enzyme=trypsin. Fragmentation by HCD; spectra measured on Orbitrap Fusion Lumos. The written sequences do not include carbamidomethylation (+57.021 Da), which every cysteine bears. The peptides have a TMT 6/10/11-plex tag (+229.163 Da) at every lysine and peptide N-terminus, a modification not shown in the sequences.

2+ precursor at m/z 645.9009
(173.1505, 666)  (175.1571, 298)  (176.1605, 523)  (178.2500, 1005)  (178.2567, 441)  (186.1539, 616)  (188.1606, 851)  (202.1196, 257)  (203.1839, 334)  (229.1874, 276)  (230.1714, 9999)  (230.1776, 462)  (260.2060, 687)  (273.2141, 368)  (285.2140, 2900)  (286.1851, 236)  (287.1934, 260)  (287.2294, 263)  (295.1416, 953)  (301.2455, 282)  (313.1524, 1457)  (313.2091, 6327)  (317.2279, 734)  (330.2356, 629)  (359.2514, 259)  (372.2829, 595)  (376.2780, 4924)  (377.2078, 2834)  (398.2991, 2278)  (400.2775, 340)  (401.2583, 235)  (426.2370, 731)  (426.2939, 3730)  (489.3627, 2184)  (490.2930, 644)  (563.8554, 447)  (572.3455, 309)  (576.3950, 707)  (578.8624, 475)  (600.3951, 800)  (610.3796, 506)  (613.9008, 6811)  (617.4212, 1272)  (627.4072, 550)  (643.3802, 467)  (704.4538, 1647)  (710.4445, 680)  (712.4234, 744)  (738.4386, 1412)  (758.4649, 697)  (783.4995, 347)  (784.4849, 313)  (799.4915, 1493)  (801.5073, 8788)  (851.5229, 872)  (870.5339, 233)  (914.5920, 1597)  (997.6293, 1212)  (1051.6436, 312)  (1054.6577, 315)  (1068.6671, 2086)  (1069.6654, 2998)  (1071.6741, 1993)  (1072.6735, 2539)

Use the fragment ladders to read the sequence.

The uncharged mass of the precursor at m/z 645.9009 (2+) is 1289.787 Da.

From a start of water plus a proton (19.018), the y ions read from the C-terminal end:
y1 376.2780: +357.2602 = K(+229.16)
y2 489.3627: +113.0847 = L/I
y3 617.4212: +128.0585 = Q
y4 704.4538: +87.0326 = S
y5 801.5073: +97.0535 = P
y6 914.5920: +113.0847 = L/I
Whole peptide (MH+) minus the last y ion: 376.20 = M(+15.99) with the terminal +229.16

b series, N-terminal residue first, counted from a proton (1.007):
b1 377.2078: +376.2005 = M(+15.99) with the terminal +229.16
b2 490.2930: +113.0852 = L/I

It matches M(ox)LPSQIK, which is 1289.778 Da by calculation. The steps do not tell L from I, so the letters chosen there are not shown by the ladders.

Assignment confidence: firm
Fragment matches:
230.17: whole tag
801.51: y5
613.90: precursor-CH4SO^2
376.28: y1
426.29: b2-CH4SO
377.21: b1
489.36: y2
704.45: y4
914.59: y6
313.15: int PSQ
738.44: b5-CH4SO
617.42: y3
295.14: int PSQ-H2O
851.52: b6-CH4SO
600.40: y3-NH3
426.24: int LPSQ
490.29: b2
610.38: b4-CH4SO
783.50: y5-H2O
784.48: y5-NH3
359.25: y1-NH3
401.26: y5^2